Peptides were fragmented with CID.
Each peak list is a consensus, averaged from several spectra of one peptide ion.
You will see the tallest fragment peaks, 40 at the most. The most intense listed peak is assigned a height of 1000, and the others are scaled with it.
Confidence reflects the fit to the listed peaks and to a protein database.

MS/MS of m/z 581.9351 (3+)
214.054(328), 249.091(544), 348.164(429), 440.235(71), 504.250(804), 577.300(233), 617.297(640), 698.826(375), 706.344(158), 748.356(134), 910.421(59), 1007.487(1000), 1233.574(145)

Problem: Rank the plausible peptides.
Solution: TM(+15.99)VYPEPGFEHQHR
How sure: confident
Not ruled out: -

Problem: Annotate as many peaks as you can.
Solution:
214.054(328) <?>, 249.091(544) <b2>, 348.164(429) <b3>, 440.235(71) <y3>, 504.250(804) <y8++>, 577.300(233) <y4>, 617.297(640) <y10++>, 698.826(375) <y11++>, 706.344(158) <y5>, 748.356(134) <y12++>, 910.421(59) <y7>, 1007.487(1000) <y8>, 1233.574(145) <y10>

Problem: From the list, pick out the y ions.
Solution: y3, y4, y5, y7, y8, y10, y11 and y12.

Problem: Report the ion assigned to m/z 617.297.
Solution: It is y10++ at m/z 617.297: the last 10 residues (PEPGFEHQHR), charge 2+.

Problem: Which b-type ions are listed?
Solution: b2 and b3.

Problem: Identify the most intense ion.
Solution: The peak at m/z 1007.487 comes from y8, that is, the last 8 residues (PGFEHQHR), charge 1+.